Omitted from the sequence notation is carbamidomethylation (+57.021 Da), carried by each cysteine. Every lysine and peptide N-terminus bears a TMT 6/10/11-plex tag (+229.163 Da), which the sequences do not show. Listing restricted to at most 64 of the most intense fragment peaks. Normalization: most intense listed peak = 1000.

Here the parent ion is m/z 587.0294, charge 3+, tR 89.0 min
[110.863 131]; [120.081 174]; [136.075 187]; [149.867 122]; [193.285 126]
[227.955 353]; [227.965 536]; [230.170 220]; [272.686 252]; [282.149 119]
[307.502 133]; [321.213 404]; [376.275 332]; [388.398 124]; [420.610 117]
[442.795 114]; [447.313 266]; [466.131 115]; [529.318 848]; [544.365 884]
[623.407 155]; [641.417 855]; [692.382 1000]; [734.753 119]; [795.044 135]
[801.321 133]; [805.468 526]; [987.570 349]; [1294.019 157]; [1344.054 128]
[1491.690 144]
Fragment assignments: 376.275 (y1+ +K), 447.313 (y2+ +A), 544.365 (y3+ +P), 272.686 (y3++), 641.417 (y4+ +P), 321.213 (y4++), 529.318 (b3+ +ALD), 692.382 (b4+ +Y), 805.468 (b5+ +L), 623.407 (y4-H2O+), 987.570 (b7-H2O+), 136.075 (Imm-Y), 230.170 (cleaved tag)
Leading candidate: ALDYLLSLPPAK
Certainty: 0.99
Modified residues: only the fixed ones | Theoretical neutral mass: 1758.0697 Da | Precursor error: -1.9 ppm | Intensity explained: 68% | Cleavages seen: 7 of 11 | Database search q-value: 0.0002

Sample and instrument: The sample analysed here came from Drosophila melanogaster. Recorded for this sample: material: embryos; time: 18-24 h after egg laying; extract: anti-HA immunoprecipitation; mixed conditions: BRWD3-HA IP and Oregon-R control IP, 3 replicates each. Proteolysis was carried out with trypsin. MS/MS on Orbitrap Fusion, fragmentation by HCD.